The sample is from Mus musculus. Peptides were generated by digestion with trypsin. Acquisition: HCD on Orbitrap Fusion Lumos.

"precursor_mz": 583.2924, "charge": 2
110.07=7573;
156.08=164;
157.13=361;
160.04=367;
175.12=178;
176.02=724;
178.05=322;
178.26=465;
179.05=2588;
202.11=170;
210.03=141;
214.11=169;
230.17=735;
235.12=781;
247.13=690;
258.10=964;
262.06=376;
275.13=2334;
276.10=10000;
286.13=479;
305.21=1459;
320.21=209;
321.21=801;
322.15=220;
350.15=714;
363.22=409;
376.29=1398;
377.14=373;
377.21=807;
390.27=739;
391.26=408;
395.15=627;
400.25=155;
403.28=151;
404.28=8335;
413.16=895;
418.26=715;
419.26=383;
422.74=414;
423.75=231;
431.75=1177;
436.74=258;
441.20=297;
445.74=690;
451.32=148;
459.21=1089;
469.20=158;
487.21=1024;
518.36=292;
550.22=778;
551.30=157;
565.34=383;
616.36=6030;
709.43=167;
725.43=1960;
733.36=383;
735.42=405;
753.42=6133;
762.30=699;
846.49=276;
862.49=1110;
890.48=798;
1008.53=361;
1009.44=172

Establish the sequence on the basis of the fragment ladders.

With a charge of 2+, the precursor at m/z 583.2924 amounts to 1164.570 Da as a neutral molecule.

We read the y series from the C-terminus, starting from water plus a proton (19.018):
y1 179.05: +160.03 = C(+57.02)
y2 276.10: +97.05 = P
y3 413.16: +137.06 = H
y4 550.22: +137.06 = H
y6 762.30: +212.08 = a gap that could be D + P
End of the y ladder to MH+: 403.28 = V with the terminal +304.21

Stepping through the b ions from the N-terminus, beginning from a proton (1.007):
b1 404.28: +403.27 = V with the terminal +304.21
b3 616.36: +212.08 = a gap that could be D + P
b4 753.42: +137.06 = H
b5 890.48: +137.06 = H
Difference between MH+ less water and the last b ion: 257.09 = a gap that could be C(+57.02) + P, or E + Q

Together the steps give [+304.2071]-V<gap 212.08>HHPC[+57.0215], with each open stretch written as its mass.

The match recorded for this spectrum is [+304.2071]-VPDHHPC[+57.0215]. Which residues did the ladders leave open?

The gap of 212.08 is PD, calculated 212.080.
Its calculated mass is 1164.567 Da, and the precursor gives 1164.570.

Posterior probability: 98%
Annotation:
| m/z | ion |
|---|---|
| 276.10 | y2+ |
| 404.28 | b1+ |
| 110.07 | imm H |
| 753.42 | b4+ |
| 616.36 | b3+ |
| 179.05 | y1+ |
| 275.13 | int. HH |
| 725.43 | a4+ |
| 305.21 | tag ion |
| 376.29 | a1+ |
| 862.49 | a5+ |
| 487.21 | int. PDHH |
| 413.16 | y3+ |
| 377.21 | b4++ |
| 890.48 | b5+ |
| 235.12 | int. HP |
| 550.22 | y4+ |
| 350.15 | int. PDH |
| 762.30 | y6+ |
| 247.13 | int. HH-CO |
| 445.74 | b5++ |
| 395.15 | y3-H2O+ |
| 735.42 | b4-H2O+ |
| 436.74 | b5-H2O++ |